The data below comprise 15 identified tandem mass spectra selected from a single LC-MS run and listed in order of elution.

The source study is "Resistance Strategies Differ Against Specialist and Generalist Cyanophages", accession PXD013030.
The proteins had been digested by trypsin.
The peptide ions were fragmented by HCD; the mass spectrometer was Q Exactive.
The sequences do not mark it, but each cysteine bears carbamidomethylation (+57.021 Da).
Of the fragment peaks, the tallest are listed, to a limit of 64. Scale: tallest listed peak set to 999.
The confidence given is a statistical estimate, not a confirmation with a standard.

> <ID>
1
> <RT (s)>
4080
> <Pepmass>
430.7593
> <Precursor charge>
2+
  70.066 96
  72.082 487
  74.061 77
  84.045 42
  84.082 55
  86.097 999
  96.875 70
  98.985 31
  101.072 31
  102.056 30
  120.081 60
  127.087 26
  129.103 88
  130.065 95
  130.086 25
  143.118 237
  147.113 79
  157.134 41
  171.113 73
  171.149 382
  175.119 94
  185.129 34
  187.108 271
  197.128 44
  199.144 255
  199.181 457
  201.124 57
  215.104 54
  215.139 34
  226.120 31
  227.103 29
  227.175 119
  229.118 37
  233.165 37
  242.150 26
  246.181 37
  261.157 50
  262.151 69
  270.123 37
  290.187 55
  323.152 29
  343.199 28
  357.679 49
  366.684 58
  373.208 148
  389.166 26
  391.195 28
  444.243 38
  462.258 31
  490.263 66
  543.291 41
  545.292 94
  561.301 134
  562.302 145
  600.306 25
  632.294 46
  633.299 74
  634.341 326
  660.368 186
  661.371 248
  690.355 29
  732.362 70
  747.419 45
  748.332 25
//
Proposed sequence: LIATSEVK (confidence 0.95)
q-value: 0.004
Annotation:
147.11: y1
246.18: y2
462.26: y4
634.34: y6
747.42: y7
227.18: b2
129.10: y1-H2O
130.09: y1-NH3
444.24: y4-H2O
545.29: y5-H2O
199.18: a2
157.13: internal-IA-CO
185.13: internal-IA
201.12: internal-EV-CO
229.12: internal-EV
373.21: internal-IATS
389.17: internal-ATSE
72.08: imm V
74.06: imm T
84.05: imm E-H2O
84.08: imm K-NH3
86.10: imm L/I
102.06: imm E

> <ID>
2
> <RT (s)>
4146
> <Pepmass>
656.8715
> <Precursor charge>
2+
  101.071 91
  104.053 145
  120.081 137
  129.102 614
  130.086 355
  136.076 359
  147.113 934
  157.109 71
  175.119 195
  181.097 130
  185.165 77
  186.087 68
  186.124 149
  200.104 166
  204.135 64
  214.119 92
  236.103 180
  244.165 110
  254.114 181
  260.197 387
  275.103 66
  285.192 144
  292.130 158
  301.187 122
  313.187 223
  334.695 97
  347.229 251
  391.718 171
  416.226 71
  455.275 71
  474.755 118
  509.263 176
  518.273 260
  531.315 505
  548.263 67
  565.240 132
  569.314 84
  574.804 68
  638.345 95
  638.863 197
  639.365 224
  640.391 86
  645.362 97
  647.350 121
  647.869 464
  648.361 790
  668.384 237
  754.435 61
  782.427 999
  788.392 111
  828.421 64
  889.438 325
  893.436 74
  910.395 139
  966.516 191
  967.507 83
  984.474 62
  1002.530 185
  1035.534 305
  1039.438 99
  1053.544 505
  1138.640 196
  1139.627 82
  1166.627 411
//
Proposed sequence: RIGQNVNPSSIK (confidence 0.99)
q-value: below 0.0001
Annotation:
147.11: y1
260.20: y2
347.23: y3
531.32: y5
645.36: y6
455.28: b4
569.31: b5
668.38: b6
334.70: b6²⁺
782.43: b7
391.72: b7²⁺
966.52: b9
1053.54: b10
1166.63: b11
129.10: y1-H2O
130.09: y1-NH3
474.76: b9-H2O²⁺
1035.53: b10-H2O
518.27: b10-H2O²⁺
640.39: a6
754.44: a7
1138.64: a11
647.87: prec-H2O²⁺
648.36: prec-NH3²⁺
186.09: internal-GQ
186.12: internal-NV-CO
214.12: internal-NV
101.07: imm Q

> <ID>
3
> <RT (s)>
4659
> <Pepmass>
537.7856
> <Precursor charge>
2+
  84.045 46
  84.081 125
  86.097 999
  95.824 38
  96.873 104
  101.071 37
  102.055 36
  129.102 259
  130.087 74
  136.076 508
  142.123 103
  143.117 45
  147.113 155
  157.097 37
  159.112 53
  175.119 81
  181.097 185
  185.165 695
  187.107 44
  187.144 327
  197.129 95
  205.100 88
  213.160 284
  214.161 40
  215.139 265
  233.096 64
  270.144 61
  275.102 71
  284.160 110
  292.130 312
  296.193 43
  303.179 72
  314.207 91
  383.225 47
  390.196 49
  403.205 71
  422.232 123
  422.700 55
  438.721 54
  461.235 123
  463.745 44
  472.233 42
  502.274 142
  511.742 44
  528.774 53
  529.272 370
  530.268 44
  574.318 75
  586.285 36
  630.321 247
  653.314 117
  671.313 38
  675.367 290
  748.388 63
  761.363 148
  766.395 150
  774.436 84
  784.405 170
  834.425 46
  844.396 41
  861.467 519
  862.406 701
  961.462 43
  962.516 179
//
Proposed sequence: LVTMTPEQR (confidence 0.99)
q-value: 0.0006
Annotation:
175.12: y1
303.18: y2
529.27: y4
630.32: y5
761.36: y6
862.41: y7
213.16: b2
314.21: b3
844.40: y7-H2O
422.70: y7-H2O²⁺
472.23: y8-H2O²⁺
296.19: b3-H2O
185.17: a2
528.77: prec-H2O²⁺
205.10: internal-TM-CO
233.10: internal-TM
84.05: imm E-H2O
86.10: imm L/I
101.07: imm Q
102.06: imm E
214.16: b2+i

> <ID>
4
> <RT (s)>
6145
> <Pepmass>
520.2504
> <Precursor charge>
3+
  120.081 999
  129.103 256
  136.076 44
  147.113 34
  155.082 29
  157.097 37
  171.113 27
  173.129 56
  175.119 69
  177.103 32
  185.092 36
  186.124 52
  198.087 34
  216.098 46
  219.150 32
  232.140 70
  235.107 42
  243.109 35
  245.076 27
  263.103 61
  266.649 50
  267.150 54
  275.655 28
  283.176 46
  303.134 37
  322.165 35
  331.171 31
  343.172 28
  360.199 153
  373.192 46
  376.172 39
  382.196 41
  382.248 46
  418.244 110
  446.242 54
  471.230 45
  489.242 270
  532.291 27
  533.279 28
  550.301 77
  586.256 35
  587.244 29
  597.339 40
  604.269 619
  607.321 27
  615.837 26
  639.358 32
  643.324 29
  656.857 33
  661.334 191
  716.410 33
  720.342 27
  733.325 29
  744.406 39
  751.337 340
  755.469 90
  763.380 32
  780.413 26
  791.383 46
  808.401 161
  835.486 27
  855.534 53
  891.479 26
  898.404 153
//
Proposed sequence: KLGM(ox)SQFFDEQGR (confidence 0.99)
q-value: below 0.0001
Annotation:
175.12: y1
232.14: y2
360.20: y3
489.24: y4
604.27: y5
751.34: y6
376.17: y6²⁺
898.40: y7
446.24: b4
533.28: b5
661.33: b6
331.17: b6²⁺
808.40: b7
343.17: y3-NH3
471.23: y4-H2O
586.26: y5-H2O
587.24: y5-NH3
733.33: y6-H2O
382.25: b4-CH4SO
597.34: b6-CH4SO
643.32: b6-H2O
322.17: b6-H2O²⁺
744.41: b7-CH4SO
791.38: b7-NH3
891.48: b8-CH4SO
780.41: a7
171.11: internal-LG
198.09: internal-SQ-H2O
216.10: internal-SQ
235.11: internal-FD-CO
245.08: internal-DE
263.10: internal-FD
120.08: imm F

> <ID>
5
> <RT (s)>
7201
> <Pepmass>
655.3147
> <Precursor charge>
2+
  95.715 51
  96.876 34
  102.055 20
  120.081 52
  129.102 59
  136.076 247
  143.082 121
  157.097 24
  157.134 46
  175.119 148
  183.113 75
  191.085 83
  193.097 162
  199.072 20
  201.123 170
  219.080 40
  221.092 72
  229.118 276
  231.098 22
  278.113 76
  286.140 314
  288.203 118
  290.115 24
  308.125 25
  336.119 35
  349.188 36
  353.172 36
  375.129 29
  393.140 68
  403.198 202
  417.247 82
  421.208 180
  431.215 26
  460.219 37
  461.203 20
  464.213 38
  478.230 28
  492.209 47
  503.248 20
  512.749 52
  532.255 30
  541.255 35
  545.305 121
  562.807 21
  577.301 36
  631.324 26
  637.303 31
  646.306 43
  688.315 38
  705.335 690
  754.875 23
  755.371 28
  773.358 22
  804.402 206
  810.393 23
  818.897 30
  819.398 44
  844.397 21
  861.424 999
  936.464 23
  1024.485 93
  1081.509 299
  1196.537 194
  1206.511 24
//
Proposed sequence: LDGYGVCQELR (confidence 0.99)
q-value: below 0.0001
Annotation:
175.12: y1
288.20: y2
417.25: y3
545.31: y4
705.34: y5
353.17: y5²⁺
804.40: y6
861.42: y7
431.22: y7²⁺
1024.49: y8
512.75: y8²⁺
1081.51: y9
541.26: y9²⁺
1196.54: y10
229.12: b2
286.14: b3
688.32: y5-NH3
844.40: y7-NH3
532.26: y9-H2O²⁺
201.12: a2
646.31: prec-H2O²⁺
129.10: internal-GV-CO
157.10: internal-GV
193.10: internal-GY-CO
221.09: internal-GY
278.11: internal-GYG
336.12: internal-DGY
393.14: internal-DGYG
102.06: imm E
136.08: imm Y

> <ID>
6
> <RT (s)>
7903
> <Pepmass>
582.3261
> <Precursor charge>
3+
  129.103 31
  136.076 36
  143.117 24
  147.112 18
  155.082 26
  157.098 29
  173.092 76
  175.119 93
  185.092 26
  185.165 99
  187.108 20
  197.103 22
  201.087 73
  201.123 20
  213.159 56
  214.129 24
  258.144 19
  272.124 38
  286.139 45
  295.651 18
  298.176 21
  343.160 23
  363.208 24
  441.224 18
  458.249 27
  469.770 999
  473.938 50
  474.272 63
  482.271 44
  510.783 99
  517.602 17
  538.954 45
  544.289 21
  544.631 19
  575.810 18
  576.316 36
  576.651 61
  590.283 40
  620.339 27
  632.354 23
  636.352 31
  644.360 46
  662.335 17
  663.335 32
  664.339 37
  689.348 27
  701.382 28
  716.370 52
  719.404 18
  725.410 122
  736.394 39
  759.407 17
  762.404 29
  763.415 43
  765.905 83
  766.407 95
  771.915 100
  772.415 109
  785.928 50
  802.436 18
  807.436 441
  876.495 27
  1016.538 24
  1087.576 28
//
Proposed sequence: IPDRLPDGRPAVPWR (confidence 0.90)
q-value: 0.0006
Annotation:
175.12: y1
458.25: y3
725.41: y6
363.21: y6²⁺
469.77: y8²⁺
575.81: y10²⁺
632.35: y11²⁺
473.94: y12³⁺
544.63: y14³⁺
482.27: b4
807.44: b7
510.78: b9²⁺
644.36: b12²⁺
785.93: b14²⁺
441.22: y3-NH3
759.41: y13-NH3²⁺
576.32: prec-H2O³⁺
576.65: prec-NH3³⁺
214.13: internal-GR
474.27: y12³⁺+i

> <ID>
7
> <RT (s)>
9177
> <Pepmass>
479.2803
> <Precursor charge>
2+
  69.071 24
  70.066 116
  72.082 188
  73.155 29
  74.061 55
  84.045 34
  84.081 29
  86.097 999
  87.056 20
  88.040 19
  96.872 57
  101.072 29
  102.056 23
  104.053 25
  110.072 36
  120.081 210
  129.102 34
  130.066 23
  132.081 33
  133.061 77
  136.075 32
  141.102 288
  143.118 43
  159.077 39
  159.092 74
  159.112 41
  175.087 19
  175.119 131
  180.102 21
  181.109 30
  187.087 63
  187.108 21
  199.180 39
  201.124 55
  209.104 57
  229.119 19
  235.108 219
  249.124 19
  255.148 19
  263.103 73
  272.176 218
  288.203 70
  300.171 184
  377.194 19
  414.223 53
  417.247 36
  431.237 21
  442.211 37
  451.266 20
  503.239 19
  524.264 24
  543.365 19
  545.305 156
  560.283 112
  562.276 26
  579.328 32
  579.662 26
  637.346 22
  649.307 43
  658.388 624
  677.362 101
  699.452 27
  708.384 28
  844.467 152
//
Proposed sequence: IWLQELR (confidence 0.99)
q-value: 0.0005
Annotation:
175.12: y1
288.20: y2
417.25: y3
545.31: y4
658.39: y5
844.47: y6
300.17: b2
414.22: y6-NH3²⁺
272.18: a2
84.05: imm E-H2O
86.10: imm L/I
101.07: imm Q
102.06: imm E
159.09: imm W

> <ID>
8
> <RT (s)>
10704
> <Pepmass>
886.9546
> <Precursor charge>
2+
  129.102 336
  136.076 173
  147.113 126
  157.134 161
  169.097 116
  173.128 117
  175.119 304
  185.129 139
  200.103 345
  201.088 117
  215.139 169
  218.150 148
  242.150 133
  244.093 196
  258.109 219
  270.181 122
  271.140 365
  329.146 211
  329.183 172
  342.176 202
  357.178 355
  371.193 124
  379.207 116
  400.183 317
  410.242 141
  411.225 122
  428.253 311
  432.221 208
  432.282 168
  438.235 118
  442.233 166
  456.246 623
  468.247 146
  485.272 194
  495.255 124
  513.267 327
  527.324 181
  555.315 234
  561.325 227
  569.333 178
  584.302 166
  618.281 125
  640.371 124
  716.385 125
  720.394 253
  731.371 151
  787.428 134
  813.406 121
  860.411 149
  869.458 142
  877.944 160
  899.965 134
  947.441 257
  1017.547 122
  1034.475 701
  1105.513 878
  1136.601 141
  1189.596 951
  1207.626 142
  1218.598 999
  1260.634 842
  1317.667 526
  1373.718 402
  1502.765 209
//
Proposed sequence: AAGAELAGDEDLVETIAK (confidence 0.99)
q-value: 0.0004
Annotation:
147.11: y1
218.15: y2
432.28: y4
561.33: y5
1017.55: y9
1189.60: y11
1260.63: y12
1373.72: y13
1502.77: y14
200.10: b3
271.14: b4
400.18: b5
513.27: b6
584.30: b7
129.10: y1-H2O
495.26: b6-H2O
485.27: a6
877.94: prec-H2O²⁺
242.15: internal-LAG
244.09: internal-AGD
258.11: internal-GAE
329.15: internal-AGAE
357.18: internal-LAGD
371.19: internal-GAEL

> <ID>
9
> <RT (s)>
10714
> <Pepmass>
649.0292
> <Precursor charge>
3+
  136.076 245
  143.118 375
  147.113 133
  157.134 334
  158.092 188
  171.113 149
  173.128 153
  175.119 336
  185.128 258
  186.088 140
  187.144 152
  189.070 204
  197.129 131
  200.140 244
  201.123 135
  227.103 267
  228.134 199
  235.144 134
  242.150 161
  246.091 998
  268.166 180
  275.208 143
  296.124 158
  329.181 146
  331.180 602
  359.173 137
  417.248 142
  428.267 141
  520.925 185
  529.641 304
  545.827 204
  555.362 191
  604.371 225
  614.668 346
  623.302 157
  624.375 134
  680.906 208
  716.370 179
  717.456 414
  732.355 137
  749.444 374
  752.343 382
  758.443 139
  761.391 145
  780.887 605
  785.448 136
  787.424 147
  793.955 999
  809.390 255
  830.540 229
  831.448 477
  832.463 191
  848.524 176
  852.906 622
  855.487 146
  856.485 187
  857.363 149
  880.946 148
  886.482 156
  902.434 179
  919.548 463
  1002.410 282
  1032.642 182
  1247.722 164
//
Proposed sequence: MGGLPEINTIAVGHGPLLR (confidence 0.99)
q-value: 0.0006
Annotation:
175.12: y1
555.36: y5
749.44: y7
919.55: y9
1247.72: y12
680.91: y13²⁺
793.96: y15²⁺
189.07: b2
246.09: b3
359.17: b4
158.09: y1-NH3
785.45: y15-NH3²⁺
331.18: a4
228.13: internal-GGL
268.17: internal-GLP
329.18: internal-INT

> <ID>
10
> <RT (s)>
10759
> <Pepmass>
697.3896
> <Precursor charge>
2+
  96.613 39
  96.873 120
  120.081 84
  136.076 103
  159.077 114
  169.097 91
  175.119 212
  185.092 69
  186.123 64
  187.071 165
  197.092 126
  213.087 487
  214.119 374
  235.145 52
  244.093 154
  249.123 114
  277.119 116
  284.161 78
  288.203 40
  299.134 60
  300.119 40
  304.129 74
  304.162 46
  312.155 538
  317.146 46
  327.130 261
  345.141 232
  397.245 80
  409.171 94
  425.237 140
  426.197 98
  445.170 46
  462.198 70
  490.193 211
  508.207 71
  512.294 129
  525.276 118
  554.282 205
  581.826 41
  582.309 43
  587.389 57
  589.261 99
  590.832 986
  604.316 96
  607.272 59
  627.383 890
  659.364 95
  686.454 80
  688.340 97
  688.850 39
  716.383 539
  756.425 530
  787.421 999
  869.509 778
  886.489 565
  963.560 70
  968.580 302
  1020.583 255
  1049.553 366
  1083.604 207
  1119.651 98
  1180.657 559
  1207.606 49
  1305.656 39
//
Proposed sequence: VNPDVLEPLLER (confidence 0.99)
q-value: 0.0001
Annotation:
175.12: y1
304.16: y2
627.38: y5
756.43: y6
869.51: y7
968.58: y8
1083.60: y9
1180.66: y10
590.83: y10²⁺
214.12: b2
426.20: b4
581.83: y10-H2O²⁺
197.09: b2-NH3
409.17: b4-NH3
186.12: a2
185.09: internal-PD-CO
213.09: internal-PD
312.16: internal-PDV
327.13: internal-NPD
425.24: internal-PDVL
554.28: internal-PDVLE
Probably mixed in: EFVGGGYVTVLVR (2+, m/z 698.39): b2 277.12, y5 587.39, y6 686.45, y9 963.56, y10 1020.58, y11 1119.65

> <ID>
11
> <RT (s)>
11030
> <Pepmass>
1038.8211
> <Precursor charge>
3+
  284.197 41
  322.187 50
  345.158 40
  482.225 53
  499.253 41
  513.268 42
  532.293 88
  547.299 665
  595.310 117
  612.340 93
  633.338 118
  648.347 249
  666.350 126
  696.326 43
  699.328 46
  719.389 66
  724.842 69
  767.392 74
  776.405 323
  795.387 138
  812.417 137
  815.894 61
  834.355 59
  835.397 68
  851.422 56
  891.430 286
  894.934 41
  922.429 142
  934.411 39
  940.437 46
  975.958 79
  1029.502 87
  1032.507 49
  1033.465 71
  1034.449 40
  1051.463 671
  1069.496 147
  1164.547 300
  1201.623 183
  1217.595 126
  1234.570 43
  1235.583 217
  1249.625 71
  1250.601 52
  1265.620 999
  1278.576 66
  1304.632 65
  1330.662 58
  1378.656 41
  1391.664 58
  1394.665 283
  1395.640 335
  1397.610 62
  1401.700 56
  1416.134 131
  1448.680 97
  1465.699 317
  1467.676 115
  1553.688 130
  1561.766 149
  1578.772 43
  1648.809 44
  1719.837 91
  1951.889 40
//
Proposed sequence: LGLPSEDRYWSSGISACAICDGATPQFR (confidence 0.99)
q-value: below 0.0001
Annotation:
322.19: y2
547.30: y4
648.35: y5
719.39: y6
776.41: y7
891.43: y8
1051.46: y9
1164.55: y10
1235.58: y11
1553.69: y14
1416.13: y25²⁺
284.20: b3
1217.60: b10
1304.63: b11
1391.66: b12
696.33: b12²⁺
1448.68: b13
724.84: b13²⁺
1561.77: b14
1648.81: b15
1719.84: b16
940.44: b17²⁺
975.96: b18²⁺
1032.51: b19²⁺
851.42: b8-NH3
815.89: b15-H2O²⁺
345.16: internal-CAI

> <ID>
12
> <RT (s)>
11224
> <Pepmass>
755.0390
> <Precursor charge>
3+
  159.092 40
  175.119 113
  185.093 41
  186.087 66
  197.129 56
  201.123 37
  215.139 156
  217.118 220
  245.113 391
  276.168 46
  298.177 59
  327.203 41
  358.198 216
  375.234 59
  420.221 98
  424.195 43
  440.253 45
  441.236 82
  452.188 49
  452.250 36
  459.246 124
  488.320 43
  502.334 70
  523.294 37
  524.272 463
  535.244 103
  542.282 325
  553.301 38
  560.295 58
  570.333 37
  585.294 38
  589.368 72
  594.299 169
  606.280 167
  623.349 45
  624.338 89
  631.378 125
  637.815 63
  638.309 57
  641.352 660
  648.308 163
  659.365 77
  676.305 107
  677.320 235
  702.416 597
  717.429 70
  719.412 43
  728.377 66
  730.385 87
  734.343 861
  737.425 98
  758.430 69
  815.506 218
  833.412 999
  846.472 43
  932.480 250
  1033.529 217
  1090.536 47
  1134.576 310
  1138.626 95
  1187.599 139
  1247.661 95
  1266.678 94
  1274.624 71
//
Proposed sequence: GQAQGLTWFSPDEEQTLVTR (confidence 0.90)
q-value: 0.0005
Annotation:
175.12: y1
276.17: y2
375.23: y3
488.32: y4
589.37: y5
717.43: y6
846.47: y7
1090.54: y9
1187.60: y10
594.30: y10²⁺
1274.62: y11
637.82: y11²⁺
186.09: b2
585.29: y10-H2O²⁺
424.20: b5-H2O
159.09: imm W

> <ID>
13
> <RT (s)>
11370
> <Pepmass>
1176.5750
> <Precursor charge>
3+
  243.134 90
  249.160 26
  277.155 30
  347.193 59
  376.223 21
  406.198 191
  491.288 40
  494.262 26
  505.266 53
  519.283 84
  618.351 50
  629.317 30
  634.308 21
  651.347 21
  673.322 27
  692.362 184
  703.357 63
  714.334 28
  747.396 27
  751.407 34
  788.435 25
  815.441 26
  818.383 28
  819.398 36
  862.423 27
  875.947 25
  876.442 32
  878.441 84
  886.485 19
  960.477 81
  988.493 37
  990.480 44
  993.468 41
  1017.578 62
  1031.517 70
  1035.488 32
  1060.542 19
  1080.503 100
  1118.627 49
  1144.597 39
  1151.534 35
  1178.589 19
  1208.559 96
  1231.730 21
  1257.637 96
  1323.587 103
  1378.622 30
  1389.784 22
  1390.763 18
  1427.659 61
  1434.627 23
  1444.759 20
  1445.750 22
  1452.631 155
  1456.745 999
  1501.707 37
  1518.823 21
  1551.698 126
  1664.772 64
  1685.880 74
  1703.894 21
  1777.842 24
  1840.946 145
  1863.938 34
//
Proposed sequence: ALIDNPQRGDEAM(ox)PLLLYDEPTAGLDPVACTR (confidence 0.90)
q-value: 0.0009
Annotation:
703.36: y6
818.38: y7
988.49: y9
1257.64: y12
629.32: y12²⁺
1501.71: y14
1664.77: y15
1777.84: y16
1427.66: b13
714.33: b13²⁺
819.40: b15²⁺
875.95: b16²⁺
1863.94: b17
876.44: b16²⁺+i

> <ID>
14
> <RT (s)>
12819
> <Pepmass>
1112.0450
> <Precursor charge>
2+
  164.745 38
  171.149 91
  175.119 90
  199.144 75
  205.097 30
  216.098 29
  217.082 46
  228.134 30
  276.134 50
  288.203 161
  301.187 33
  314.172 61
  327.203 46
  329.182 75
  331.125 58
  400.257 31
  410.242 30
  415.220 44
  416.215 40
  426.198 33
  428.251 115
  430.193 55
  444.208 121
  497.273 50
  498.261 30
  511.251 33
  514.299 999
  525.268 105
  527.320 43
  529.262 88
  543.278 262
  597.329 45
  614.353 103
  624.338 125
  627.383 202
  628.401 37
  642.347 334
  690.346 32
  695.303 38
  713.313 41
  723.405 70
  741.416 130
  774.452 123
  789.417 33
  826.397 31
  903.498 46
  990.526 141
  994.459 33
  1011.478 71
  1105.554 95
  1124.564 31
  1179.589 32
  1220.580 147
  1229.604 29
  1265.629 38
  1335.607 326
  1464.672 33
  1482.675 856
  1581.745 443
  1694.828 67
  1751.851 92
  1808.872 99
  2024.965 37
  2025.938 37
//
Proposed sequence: VVDTGGLVFDDDSEFLPEIR (confidence 0.99)
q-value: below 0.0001
Annotation:
175.12: y1
288.20: y2
514.30: y4
627.38: y5
774.45: y6
903.50: y7
990.53: y8
1105.55: y9
1220.58: y10
1335.61: y11
1482.68: y12
1581.75: y13
1694.83: y14
1751.85: y15
1808.87: y16
199.14: b2
314.17: b3
415.22: b4
529.26: b6
642.35: b7
741.42: b8
497.27: y4-NH3
1464.67: y12-H2O
511.25: b6-H2O
624.34: b7-H2O
723.41: b8-H2O
171.15: a2
614.35: a7
216.10: internal-TGG
217.08: internal-DT
228.13: internal-GGL
327.20: internal-GGLV
329.18: internal-TGGL
331.13: internal-DTGG

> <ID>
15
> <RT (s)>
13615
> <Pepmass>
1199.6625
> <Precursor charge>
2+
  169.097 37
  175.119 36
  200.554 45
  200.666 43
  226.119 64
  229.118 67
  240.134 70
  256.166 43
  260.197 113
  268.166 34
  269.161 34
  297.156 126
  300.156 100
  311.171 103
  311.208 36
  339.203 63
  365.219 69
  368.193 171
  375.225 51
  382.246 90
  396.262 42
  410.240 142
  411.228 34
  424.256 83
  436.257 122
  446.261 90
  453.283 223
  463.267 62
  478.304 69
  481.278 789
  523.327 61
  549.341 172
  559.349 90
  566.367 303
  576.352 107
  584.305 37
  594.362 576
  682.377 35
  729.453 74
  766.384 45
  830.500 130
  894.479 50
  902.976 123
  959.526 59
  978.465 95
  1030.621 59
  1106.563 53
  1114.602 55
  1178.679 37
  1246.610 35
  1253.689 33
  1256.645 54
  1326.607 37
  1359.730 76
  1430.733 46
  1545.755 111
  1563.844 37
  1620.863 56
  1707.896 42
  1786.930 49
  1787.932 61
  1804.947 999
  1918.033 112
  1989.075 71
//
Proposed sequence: IGPAAALPSGGFSNQSITGLLADLK (confidence 0.90)
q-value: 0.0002
Annotation:
260.20: y2
375.23: y3
446.26: y4
559.35: y5
729.45: y7
830.50: y8
1030.62: y10
1563.84: y15
1620.86: y16
1707.90: y17
1804.95: y18
902.98: y18²⁺
1918.03: y19
959.53: y19²⁺
1989.08: y20
1114.60: y23²⁺
268.17: b3
339.20: b4
410.24: b5
481.28: b6
594.36: b7
1786.93: y18-H2O
1787.93: y18-NH3
463.27: b6-H2O
576.35: b7-H2O
311.21: a4
382.25: a5
453.28: a6
566.37: a7
169.10: internal-PA
226.12: internal-GPA
229.12: internal-DL
240.13: internal-PAA
256.17: internal-AAL
297.16: internal-GPAA
300.16: internal-LAD
311.17: internal-PAAA
424.26: internal-PAAAL